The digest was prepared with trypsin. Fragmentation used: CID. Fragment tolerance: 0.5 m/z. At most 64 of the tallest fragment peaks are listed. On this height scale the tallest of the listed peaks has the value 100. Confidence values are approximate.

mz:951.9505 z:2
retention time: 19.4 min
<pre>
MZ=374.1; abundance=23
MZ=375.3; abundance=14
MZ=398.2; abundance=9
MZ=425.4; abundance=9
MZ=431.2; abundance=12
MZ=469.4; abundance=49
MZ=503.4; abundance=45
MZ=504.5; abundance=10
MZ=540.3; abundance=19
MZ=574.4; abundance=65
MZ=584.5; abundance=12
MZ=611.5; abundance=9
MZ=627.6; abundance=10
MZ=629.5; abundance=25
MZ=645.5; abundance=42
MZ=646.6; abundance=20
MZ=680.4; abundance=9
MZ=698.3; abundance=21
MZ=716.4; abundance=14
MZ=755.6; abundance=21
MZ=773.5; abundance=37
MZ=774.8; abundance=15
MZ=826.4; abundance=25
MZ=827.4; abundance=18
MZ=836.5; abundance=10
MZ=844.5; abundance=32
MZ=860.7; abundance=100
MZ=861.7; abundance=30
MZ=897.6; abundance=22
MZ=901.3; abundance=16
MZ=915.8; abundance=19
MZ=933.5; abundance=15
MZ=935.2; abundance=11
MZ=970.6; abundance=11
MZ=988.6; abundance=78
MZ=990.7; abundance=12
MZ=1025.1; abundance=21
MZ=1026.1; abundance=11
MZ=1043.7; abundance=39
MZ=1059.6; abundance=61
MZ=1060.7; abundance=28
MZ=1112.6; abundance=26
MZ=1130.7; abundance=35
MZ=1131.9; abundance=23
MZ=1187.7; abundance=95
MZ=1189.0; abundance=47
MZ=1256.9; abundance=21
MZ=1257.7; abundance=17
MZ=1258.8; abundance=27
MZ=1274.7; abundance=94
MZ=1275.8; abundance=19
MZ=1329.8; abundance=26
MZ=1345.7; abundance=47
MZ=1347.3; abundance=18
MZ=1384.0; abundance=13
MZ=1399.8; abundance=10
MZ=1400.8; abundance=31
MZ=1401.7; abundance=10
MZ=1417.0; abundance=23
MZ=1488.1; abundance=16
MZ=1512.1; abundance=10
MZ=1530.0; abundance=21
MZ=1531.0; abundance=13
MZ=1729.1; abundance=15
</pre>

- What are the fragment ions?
  y_3 374.1 | y_4 503.4 | y_5 574.4 | y_6 645.5 | y_8 860.7 | y_9 988.6 | y_10 1059.6 | y_11 1130.7 | y_12 1187.7 | y_13 1274.7 | y_14 1345.7 | y_15 1417.0 | y_16 1488.1 | b_8 629.5 | b_9 716.4 | b_11 844.5 | b_13 1043.7 | b_15 1258.8 | b_16 1329.8 | b_17 1400.8 | b_18 1530.0 | b_20 1729.1 | y_6-H2O 627.6 | y_9-H2O 970.6 | y_15-NH3 1399.8 | b_5-H2O 398.2 | b_6-H2O 469.4 | b_7-H2O 540.3 | b_8-H2O 611.5 | b_9-H2O 698.3 | b_11-H2O 826.4 | b_12-H2O 897.6 | b_10-H2O or y_7-H2O 755.6 | y_7 or b_10 773.5 | b_14-H2O or y_11-H2O 1112.6 | y_4 iso1 504.5 | y_6 iso1 646.6 | y_8 iso1 861.7 | y_10 iso1 1060.7 | y_11 iso1 1131.9 | y_13 iso1 1275.8 | b_17 iso1 1401.7 | b_18 iso1 1531.0

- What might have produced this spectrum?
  {"ASADAAAASGAAQSQAAEAQR": 0.99}